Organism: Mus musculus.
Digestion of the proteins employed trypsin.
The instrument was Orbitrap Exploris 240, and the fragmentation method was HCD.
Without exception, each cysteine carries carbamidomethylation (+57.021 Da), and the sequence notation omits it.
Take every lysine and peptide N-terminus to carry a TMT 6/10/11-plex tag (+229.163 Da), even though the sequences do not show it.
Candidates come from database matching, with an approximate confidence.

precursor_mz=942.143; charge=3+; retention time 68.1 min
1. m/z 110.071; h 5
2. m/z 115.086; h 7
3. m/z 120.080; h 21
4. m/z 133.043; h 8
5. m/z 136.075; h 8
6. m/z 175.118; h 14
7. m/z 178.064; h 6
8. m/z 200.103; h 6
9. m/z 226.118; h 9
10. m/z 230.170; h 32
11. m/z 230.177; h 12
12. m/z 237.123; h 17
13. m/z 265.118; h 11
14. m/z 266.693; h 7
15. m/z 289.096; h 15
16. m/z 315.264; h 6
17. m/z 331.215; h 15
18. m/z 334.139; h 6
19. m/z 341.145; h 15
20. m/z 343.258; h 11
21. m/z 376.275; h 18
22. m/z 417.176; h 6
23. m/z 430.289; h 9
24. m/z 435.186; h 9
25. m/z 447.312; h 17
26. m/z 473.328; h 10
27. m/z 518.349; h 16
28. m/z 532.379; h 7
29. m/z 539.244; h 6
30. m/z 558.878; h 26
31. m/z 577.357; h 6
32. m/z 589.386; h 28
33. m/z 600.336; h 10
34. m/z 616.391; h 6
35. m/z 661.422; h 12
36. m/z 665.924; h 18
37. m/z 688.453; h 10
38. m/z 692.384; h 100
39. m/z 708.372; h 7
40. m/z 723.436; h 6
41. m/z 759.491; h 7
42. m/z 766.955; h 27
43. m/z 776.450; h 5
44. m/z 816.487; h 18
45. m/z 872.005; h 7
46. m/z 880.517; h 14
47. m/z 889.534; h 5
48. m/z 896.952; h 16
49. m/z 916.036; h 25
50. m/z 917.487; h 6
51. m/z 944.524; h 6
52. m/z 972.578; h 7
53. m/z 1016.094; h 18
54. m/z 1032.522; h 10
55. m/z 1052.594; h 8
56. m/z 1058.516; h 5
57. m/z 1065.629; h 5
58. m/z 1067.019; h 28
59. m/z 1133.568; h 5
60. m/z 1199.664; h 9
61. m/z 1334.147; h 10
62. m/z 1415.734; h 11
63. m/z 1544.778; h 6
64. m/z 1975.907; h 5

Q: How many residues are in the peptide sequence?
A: Number of residues: 19.

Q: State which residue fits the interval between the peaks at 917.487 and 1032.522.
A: The residue matching the gap of 115.035 is aspartate (D), residue mass 115.027.

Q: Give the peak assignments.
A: 175.118 = y1; 532.379 = y2; 266.693 = y2^2+; 661.422 = y3; 331.215 = y3^2+; 776.450 = y4; 889.534 = y5; 1052.594 = y6; 1199.664 = y7; 600.336 = y7^2+; 1415.734 = y9; 708.372 = y9^2+; 1544.778 = y10; 896.952 = y12^2+; 1067.019 = y15^2+; 343.258 = b1; 430.289 = b2; 577.357 = b3; 692.384 = b4; 917.487 = b6; 1032.522 = b7; 1133.568 = b8; 1058.516 = y15-17^2+; 315.264 = a1; 226.118 = int(PQ); 341.145 = int(DPQ); 120.080 = imm F; 136.075 = imm Y; 230.170 = intact tag

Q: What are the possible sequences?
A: ISFDPQDTFESEFYLDEKR, probability 99%

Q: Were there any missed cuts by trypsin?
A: Yes, 1; the enzyme did not cut after K18.

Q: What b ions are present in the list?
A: b1, b2, b3, b4, b6, b7 and b8.